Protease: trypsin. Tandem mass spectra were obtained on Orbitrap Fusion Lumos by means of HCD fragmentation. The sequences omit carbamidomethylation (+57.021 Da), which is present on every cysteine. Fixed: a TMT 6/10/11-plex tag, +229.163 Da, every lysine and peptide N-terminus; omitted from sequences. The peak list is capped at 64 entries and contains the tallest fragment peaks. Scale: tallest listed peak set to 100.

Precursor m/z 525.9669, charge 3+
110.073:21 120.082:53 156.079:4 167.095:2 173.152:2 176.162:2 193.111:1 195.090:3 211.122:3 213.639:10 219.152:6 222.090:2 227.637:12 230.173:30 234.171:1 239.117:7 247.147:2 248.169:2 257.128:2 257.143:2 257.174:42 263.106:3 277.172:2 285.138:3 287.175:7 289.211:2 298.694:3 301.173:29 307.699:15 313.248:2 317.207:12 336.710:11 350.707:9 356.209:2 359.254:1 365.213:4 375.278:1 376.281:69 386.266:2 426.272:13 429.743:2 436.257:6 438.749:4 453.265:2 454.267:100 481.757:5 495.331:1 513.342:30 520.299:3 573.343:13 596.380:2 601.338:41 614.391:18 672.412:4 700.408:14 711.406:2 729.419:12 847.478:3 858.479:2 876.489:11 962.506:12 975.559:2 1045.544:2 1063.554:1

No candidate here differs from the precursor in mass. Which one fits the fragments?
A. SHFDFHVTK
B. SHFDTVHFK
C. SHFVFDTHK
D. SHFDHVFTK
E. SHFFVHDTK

C, sequence SHFVFDTHK.

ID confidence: almost certain
Ions assigned: 454.267 b2; 376.281 y1; 120.082 imm(F); 257.174 y2 2+; 601.338 b3; 513.342 y2; 230.173 tag ion; 301.173 b3 2+; 110.073 imm(H); 614.391 y3; 307.699 y3 2+; 700.408 b4; 573.343 a3; 426.272 a2; 729.419 y4; 317.207 b1; 227.637 b2 2+; 962.506 b6; 876.489 y5; 350.707 b4 2+; 239.117 int. TH; 436.257 b2-H2O; 219.152 int. FV-CO; 481.757 b6 2+; 672.412 a4; 438.749 y5 2+; 365.213 y4 2+; 263.106 int. FD; 298.694 y3-H2O 2+; 285.138 int. HF; 847.478 b5; 211.122 int. TH-CO; 356.209 y4-H2O 2+; 289.211 a1; 247.147 int. FV; 975.559 y6; 711.406 y4-H2O; 1045.544 b7-H2O; 858.479 y5-H2O; 429.743 y5-H2O 2+; 596.380 y3-H2O; 257.143 int. HF-CO; 359.254 y1-NH3; 495.331 y2-H2O; 1063.554 b7